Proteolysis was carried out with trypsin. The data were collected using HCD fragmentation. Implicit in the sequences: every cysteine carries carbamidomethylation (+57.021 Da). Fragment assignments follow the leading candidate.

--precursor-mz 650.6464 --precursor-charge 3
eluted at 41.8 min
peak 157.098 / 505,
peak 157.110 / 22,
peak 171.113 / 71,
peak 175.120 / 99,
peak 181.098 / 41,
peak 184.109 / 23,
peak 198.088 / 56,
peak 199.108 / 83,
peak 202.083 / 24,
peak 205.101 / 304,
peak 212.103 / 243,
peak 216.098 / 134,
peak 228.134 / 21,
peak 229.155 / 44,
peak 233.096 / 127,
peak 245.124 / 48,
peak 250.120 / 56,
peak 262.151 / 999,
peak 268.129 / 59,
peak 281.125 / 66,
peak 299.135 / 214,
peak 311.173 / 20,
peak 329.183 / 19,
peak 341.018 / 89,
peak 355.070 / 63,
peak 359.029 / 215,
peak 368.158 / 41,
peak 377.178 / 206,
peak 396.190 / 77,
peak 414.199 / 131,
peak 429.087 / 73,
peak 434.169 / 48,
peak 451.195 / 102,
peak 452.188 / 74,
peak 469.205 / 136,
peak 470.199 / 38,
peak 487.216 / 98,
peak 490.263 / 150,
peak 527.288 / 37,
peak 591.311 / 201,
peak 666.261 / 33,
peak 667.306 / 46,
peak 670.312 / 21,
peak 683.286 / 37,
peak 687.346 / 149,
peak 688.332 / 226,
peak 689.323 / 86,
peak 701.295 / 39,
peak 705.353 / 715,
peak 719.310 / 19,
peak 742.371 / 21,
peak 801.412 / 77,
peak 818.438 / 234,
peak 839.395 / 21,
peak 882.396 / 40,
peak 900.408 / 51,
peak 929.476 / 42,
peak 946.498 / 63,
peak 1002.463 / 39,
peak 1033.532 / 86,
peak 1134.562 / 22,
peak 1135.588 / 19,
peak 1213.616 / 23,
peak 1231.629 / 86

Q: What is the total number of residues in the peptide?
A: A total of 18 residues.

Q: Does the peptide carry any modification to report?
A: Modifications to report: none.

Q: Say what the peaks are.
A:
175.120  y1 +R
262.151  y2 +S
377.178  y3 +D
490.263  y4 +I
591.311  y5 +T
705.353  y6 +N
818.438  y7 +I
946.498  y8 +Q
1033.532  y9 +S
1231.629  y11 +PT
233.096  b2 +TM
719.310  b7
157.110  y1-18
245.124  y2-17
687.346  y6-18
688.332  y6-17
801.412  y7-17
929.476  y8-17
1213.616  y11-18
701.295  b7-18
205.101  a2
171.113  int(TP-28)
181.098  int(TP-18)
184.109  int(PN-28)
198.088  int(SQ-18)
199.108  int(TP)
202.083  int(NS)
212.103  int(PN)
216.098  int(SQ)
228.134  int(IN)
281.125  int(PNS-18)
299.135  int(PNS)
311.173  int(SQI-18)
329.183  int(SQI)
414.199  int(PTSQ)
487.216  int(PNSST)

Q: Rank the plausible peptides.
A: TMPNSSTPTSQINTIDSR (prob. 99%)

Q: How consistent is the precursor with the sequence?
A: The deviation from the calculated m/z of 650.6459 is +0.7 ppm.

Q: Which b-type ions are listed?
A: b2 and b7.

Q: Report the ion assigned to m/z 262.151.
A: m/z 262.151 is identified as y2, representing the last 2 residues (SR), charge 1+.

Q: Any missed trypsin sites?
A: Missed cleavages: none.